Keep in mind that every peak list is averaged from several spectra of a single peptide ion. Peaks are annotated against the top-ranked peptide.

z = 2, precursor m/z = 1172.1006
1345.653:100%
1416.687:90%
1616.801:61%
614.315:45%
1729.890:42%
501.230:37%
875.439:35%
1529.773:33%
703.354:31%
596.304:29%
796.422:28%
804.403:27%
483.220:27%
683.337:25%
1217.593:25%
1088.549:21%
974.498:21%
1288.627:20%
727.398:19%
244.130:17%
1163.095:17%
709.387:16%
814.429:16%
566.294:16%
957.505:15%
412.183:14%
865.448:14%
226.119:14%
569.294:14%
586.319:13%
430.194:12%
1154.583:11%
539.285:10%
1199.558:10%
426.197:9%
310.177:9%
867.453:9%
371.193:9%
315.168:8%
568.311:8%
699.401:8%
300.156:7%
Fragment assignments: 310.177 -> y_2 +YK; 566.294 -> y_4 +QQ; 703.354 -> y_5 +H; 804.403 -> y_6 +T; 875.439 -> y_7 +A; 974.498 -> y_8 +V; 1088.549 -> y_9 +N; 1217.593 -> y_10 +E; 1288.627 -> y_11 +A; 1345.653 -> y_12 +G; 1416.687 -> y_13 +A; 1529.773 -> y_14 +L; 1616.801 -> y_15 +S; 1729.890 -> y_16 +L; 865.448 -> y_16²⁺; 957.505 -> y_18²⁺ +AI; 244.130 -> b_3 +GSV; 315.168 -> b_4 +A; 430.194 -> b_5 +D; 501.230 -> b_6 +A; 614.315 -> b_7 +I; 727.398 -> b_8 +L; 814.429 -> b_9 +S; 226.119 -> b_3-H2O; 412.183 -> b_5-H2O; 483.220 -> b_6-H2O; 596.304 -> b_7-H2O; 709.387 -> b_8-H2O; 796.422 -> b_9-H2O; 586.319 -> a_7; 699.401 -> a_8; 1163.095 -> parent-H2O²⁺; 300.156 -> int. DAI; 371.193 -> int. ADAI
Leading candidate: GSVADAILSLAGAENVATHQQYK
Reliability: 99%
Next best: none
Molecular formula: C101H163N29O35
Monoisotopic mass: 2342.1866 Da
Share of listed intensity explained: 90%
Backbone bonds with an ion: 18 of 22

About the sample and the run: The origin of the sample is Escherichia coli. The fragments were produced by HCD.